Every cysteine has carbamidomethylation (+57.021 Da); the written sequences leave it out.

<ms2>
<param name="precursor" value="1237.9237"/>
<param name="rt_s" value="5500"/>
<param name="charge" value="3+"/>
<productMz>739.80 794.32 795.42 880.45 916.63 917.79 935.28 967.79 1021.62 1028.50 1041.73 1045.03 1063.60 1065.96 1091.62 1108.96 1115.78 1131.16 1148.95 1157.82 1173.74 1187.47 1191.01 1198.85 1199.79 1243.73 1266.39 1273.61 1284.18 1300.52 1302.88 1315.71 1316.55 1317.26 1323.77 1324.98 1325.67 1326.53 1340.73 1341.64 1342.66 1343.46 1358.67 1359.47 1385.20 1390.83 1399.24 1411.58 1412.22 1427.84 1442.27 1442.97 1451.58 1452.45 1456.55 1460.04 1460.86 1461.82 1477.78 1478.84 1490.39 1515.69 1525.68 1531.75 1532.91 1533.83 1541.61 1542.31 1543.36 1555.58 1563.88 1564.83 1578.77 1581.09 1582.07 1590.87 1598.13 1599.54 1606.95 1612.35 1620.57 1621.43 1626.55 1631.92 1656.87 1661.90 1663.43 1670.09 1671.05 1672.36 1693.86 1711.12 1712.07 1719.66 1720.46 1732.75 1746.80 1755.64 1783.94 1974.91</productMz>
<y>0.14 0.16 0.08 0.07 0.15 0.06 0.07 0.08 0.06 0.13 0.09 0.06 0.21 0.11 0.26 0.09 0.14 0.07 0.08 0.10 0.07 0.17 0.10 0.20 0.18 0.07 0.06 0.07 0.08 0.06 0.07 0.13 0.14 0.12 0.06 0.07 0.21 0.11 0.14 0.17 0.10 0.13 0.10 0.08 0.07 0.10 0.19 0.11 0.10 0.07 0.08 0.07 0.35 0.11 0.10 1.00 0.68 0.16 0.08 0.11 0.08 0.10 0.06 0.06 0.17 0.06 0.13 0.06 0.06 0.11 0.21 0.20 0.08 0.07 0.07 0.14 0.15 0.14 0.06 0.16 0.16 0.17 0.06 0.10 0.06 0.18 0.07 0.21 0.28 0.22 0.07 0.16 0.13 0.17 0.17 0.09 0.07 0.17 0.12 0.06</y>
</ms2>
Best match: [Formyl]-NVQFNYPHTSVTDVTQNNFHNYFGGSEIVVAGK
How sure: more likely than not, 70%
Alternative assignments: none found
Precursor neutral mass: 3710.749 Da
Peak labels:
794.32	b6
795.42	b6 isotope
916.63	y10
917.79	y10 isotope
1028.50	b8
1041.73	y19++
1063.60	y11
1065.96	y29+++
1148.95	y21++
1157.82	y31+++
1243.73	b21++
1315.71	b11
1323.77	y13-NH3
1324.98	b22++
1340.73	y13
1411.58	y26++
1460.04	y27++
1477.78	y14
1490.39	b26-H2O++
1531.75	b13
1541.61	y28++
1563.88	b27++
1598.13	y29++
1606.95	y15-H2O
1620.57	b28++
1670.09	b29++
1719.66	b30++

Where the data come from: Species of origin: Homo sapiens. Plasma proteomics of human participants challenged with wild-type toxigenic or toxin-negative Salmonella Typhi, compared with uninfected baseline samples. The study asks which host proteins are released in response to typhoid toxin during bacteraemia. Sample conditions: material: blood plasma, immunodepleted of 14 abundant proteins. The protease used was trypsin. Instrument: LTQ Orbitrap Elite (fragmentation by CID). Fragments were measured at unit resolution, so match them within 0.5 m/z.